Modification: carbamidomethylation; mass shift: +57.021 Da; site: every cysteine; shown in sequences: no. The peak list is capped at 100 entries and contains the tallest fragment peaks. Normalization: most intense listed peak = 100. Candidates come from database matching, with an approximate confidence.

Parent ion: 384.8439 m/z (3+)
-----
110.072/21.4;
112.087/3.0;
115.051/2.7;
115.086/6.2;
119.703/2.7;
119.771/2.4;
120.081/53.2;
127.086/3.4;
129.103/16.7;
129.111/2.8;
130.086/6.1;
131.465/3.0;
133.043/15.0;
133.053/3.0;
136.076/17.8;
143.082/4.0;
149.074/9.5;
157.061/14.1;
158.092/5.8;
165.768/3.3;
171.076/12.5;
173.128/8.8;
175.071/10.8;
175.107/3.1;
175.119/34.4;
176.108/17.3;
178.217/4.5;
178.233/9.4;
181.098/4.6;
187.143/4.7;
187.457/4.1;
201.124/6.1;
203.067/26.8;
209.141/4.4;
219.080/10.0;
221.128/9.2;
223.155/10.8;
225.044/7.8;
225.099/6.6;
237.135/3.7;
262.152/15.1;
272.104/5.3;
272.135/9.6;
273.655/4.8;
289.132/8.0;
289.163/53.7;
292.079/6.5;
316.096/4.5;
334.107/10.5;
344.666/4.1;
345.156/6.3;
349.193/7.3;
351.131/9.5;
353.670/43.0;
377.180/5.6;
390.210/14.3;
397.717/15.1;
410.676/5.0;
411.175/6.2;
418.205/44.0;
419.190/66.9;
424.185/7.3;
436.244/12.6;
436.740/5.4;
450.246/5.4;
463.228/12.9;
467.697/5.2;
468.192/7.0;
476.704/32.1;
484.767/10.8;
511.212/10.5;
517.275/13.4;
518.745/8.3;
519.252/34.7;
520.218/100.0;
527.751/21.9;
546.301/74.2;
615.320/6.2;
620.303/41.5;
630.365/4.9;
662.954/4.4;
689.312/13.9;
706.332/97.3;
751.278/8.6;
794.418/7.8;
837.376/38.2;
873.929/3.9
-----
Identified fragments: y1 175.12, y2 289.16, y3 418.21, y4 546.30, y4++ 273.66, y5 706.33, y5++ 353.67, y6 837.38, y6++ 419.19, y7++ 476.70, y8++ 520.22, b2 201.12, y1-NH3 158.09, y2-NH3 272.14, y5-NH3 689.31, y5-H2O++ 344.67, y5-NH3++ 345.16, y6-NH3++ 410.68, y7-H2O++ 467.70, y7-NH3++ 468.19, y8-H2O++ 511.21, a2 173.13, internal SD-CO 175.07, internal SD 203.07, internal CK 289.13, internal MC 292.08, internal SDM-H2O 316.10, internal SDM 334.11, imm R-NH3 112.09, imm C(cam) 133.04
Call: ISDMCKENR
Confidence: 99%
Molecular formula: C44H77N15O17S2
Precursor mass error: +3.1 ppm
Bonds covered: 8 of 8
Measured neutral mass: 1151.510 Da

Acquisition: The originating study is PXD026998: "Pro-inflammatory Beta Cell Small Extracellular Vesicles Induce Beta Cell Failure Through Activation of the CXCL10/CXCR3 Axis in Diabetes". The material is from Mus musculus. Experimental condition: strain: MIN6; material: small extracellular vesicles from beta cells; treatment: pro-inflammatory cytokines. Protease for the digest: trypsin. Instrument = Orbitrap Fusion Lumos; fragmentation = HCD.